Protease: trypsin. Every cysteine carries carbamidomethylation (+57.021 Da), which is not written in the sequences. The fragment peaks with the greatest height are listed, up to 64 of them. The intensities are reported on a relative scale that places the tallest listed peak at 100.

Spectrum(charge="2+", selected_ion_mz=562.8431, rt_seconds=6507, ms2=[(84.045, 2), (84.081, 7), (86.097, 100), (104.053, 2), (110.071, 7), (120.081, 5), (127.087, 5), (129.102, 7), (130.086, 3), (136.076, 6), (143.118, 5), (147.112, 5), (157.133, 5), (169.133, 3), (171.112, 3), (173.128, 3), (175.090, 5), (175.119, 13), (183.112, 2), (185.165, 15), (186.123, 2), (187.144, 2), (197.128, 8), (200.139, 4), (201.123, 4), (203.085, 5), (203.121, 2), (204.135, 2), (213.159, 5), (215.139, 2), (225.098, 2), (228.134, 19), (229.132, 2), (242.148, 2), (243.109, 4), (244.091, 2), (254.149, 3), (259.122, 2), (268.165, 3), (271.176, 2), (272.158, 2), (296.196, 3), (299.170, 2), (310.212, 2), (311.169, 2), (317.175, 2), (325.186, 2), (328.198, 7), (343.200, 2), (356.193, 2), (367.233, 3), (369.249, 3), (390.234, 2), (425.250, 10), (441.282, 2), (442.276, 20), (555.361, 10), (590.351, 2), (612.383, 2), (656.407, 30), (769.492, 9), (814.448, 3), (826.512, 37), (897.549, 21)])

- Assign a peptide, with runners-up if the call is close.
  GGIAGLTLPVAR
Confidence: very strong

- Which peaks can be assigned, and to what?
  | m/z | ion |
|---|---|
| 86.097 | immonium L/I |
| 826.512 | y8 |
| 656.407 | y6 |
| 897.549 | y9 |
| 442.276 | y4 |
| 228.134 | b3 |
| 175.119 | y1 |
| 425.250 | y4-NH3 |
| 555.361 | y5 |
| 769.492 | y7 |
| 197.128 | int(PV) |
| 328.198 | y3-NH3 |
| 143.118 | int(GI-CO) |
| 200.139 | a3 |
| 254.149 | int(GLT-H2O) |
| 169.133 | int(PV-CO) |
| 268.165 | int(PVA) |
| 171.112 | int(GI) |
| 356.193 | b5 |
| 343.200 | int(AGLT) |
| 272.158 | int(GLT) |
| 215.139 | int(LT) |
| 310.212 | int(LPV) |
| 299.170 | b4 |
| 187.144 | int(LT-CO) |
| 271.176 | a4 |
| 242.148 | int(GIA) |
| 229.132 | y2-NH3 |

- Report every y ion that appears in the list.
  y1, y4, y5, y6, y7, y8 and y9.

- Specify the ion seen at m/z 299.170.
  Peak at m/z 299.170, assigned b4: the first 4 residues (GGIA), charge 1+.

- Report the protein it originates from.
  3-hydroxyacyl-CoA dehydrogenase (A0A3Q0KPR5), residues 167 to 178; number of other genes with the same peptide: 1.

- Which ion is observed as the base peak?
  m/z 86.097 is assigned as immonium L/I, that is, the immonium ion of leucine or isoleucine.